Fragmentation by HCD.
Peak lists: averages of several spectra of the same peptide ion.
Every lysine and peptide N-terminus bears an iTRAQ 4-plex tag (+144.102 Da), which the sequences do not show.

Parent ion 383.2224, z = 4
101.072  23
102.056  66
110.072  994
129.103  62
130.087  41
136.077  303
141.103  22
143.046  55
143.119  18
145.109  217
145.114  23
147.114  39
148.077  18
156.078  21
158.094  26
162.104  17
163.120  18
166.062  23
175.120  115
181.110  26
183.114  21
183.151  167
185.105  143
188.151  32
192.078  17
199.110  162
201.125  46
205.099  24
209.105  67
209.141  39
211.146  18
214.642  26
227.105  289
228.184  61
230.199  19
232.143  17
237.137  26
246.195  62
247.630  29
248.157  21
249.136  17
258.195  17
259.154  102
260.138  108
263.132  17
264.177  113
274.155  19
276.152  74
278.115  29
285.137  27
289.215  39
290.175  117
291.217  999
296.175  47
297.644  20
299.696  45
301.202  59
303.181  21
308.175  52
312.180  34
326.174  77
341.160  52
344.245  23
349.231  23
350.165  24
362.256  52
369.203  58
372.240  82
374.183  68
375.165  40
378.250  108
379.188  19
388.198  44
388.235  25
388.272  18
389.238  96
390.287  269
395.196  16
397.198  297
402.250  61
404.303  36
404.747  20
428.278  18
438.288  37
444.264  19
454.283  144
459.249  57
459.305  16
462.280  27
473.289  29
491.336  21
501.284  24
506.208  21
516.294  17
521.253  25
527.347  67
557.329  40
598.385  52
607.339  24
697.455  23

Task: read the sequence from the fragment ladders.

The precursor, m/z 383.2224 with charge state 4+, has neutral mass 1528.860 Da.

y ladder from the C-terminus, baseline water + proton = 19.018:
y1 291.217: +272.199 = K(+144.10)
y2 390.287: +99.070 = V
y3 527.347: +137.060 = H
y4 598.385: +71.038 = A
y5 697.455: +99.070 = V
MH+ minus the last y ion: 832.41 = a gap, not read here

b ladder from the N-terminus, baseline proton = 1.007:
b1 260.138: +259.131 = D with the terminal +144.10
b2 397.198: +137.060 = H
b4 607.339: +210.141 = maybe L/I + P; order not shown

The complement of y 697.455 lies 226.08 from b 607.339: maybe E + P; order not shown

That gives DH<210.141><226.08>VAHVK; these steps do not settle the rest.

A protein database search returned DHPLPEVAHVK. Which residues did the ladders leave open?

210.141 = PL (calculated 210.137)
226.08 = PE (calculated 226.095)
Whole peptide: calculated 1528.861 Da, measured 1528.860.

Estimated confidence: 0.99
Matched peaks: Imm-E (102.056), Imm-H (110.072), tag ion (145.109), AH-28 internal (181.110), PL-28 internal (183.151), PE-28 internal (199.110), AH internal (209.105), HV-28 internal (209.141), PL internal (211.146), PE internal (227.105), a1 (232.143), HV internal (237.137), b3^2+ (247.630), b1 (260.138), y3^2+ (264.177), y1 (291.217), y4^2+ (299.696), VAH internal (308.175), PEV internal (326.174), y5^2+ (349.231), a2 (369.203), b2-18 (379.188), y2 (390.287), b2 (397.198), y6-18^2+ (404.747), y7^2+ (462.280), y3 (527.347), y4 (598.385), b4 (607.339), y5 (697.455)